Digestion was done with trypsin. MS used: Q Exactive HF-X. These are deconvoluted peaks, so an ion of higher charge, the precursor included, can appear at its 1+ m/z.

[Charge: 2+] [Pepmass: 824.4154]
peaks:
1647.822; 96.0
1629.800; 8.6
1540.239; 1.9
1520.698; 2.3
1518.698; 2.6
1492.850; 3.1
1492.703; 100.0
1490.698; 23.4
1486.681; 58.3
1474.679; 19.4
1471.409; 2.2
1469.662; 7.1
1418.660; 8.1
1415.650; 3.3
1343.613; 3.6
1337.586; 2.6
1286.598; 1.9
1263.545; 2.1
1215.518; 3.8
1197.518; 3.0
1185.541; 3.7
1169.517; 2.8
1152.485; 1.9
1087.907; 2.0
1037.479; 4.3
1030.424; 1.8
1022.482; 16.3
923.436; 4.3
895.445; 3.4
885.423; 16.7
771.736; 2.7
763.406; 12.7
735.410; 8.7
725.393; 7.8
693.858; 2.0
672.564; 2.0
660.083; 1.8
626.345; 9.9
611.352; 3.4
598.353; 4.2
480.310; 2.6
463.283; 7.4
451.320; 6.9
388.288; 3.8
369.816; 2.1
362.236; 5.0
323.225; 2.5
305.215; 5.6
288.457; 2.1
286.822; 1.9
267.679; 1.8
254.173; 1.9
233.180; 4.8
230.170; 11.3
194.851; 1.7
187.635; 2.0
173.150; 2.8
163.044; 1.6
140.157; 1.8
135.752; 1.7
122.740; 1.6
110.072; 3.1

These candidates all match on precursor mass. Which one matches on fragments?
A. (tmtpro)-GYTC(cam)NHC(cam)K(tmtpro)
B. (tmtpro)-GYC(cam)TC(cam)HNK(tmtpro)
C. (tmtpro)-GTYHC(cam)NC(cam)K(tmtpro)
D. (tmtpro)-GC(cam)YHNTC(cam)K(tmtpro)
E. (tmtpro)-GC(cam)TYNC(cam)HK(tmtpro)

(tmtpro)-GTYHC(cam)NC(cam)K(tmtpro), option C. Matched b and y ion counts: 8 for A, 4 for B, 14 for C, 6 for D and 4 for E.

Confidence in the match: almost certain
Explained peaks:
| m/z | ion |
|---|---|
| 110.072 | H immonium |
| 305.215 | whole tag |
| 362.236 | b1 |
| 451.320 | y1 |
| 463.283 | b2 |
| 598.353 | a3 |
| 611.352 | y2 |
| 626.345 | b3 |
| 725.393 | y3 |
| 735.410 | a4 |
| 763.406 | b4 |
| 885.423 | y4 |
| 895.445 | a5 |
| 923.436 | b5 |
| 1022.482 | y5 |
| 1037.479 | b6 |
| 1169.517 | a7 |
| 1185.541 | y6 |
| 1197.518 | b7 |
| 1286.598 | y7 |
| 1647.822 | precursor |